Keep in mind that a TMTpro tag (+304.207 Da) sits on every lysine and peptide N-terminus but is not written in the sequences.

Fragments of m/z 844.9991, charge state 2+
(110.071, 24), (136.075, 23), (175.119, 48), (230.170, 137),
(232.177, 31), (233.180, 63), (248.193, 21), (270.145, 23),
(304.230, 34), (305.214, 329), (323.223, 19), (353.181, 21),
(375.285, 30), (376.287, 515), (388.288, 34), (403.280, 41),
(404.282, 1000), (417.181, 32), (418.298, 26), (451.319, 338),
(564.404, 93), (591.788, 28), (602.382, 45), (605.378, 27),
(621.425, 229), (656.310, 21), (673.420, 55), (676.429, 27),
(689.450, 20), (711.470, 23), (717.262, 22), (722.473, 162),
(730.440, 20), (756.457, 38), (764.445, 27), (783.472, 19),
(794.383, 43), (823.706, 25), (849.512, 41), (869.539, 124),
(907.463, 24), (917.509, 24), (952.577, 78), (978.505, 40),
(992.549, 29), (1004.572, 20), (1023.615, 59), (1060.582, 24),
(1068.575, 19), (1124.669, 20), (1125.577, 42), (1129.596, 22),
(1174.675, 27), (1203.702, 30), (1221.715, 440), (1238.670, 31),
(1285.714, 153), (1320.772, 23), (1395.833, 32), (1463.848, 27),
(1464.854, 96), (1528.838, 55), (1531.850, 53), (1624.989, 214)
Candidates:
  VPTAM(+15.99)FTGLK - 99%
Mods: oxidation on M5 | Monoisotopic mass: 1687.9828 Da | Precursor mass error: +0.5 ppm | Intensity explained: 70% | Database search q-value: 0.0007 | Neutral mass: 1687.984 Da | Order taken from the database: P2-T3
Fragment ions:
PTA internal: 270.145
intact tag: 305.214
a1: 376.287
b1: 404.282
PTAM(+15.99) internal: 417.181
y1: 451.319
y2: 564.404
b3: 602.382
y3: 621.425
b4: 673.420
y4: 722.473
b5-CH4SO: 756.457
y5: 869.539
y6-CH4SO: 952.577
b7-CH4SO: 1004.572
y7-CH4SO: 1023.615
b7: 1068.575
y8-CH4SO: 1124.669
b9-CH4SO: 1174.675
y9-CH4SO: 1221.715
b9: 1238.670
y9: 1285.714

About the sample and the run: Taxonomy: Mus musculus. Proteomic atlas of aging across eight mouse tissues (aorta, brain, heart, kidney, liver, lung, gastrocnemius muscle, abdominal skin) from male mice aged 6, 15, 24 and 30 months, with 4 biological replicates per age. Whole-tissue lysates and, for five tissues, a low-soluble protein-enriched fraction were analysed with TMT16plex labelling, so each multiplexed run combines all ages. Sample details: strain: C57BL/6J; genotype: wild type; mixed in run: ages 6, 15, 24 and 30 months. The peptides come from proteins digested with trypsin. The spectra were recorded on Orbitrap Fusion Lumos.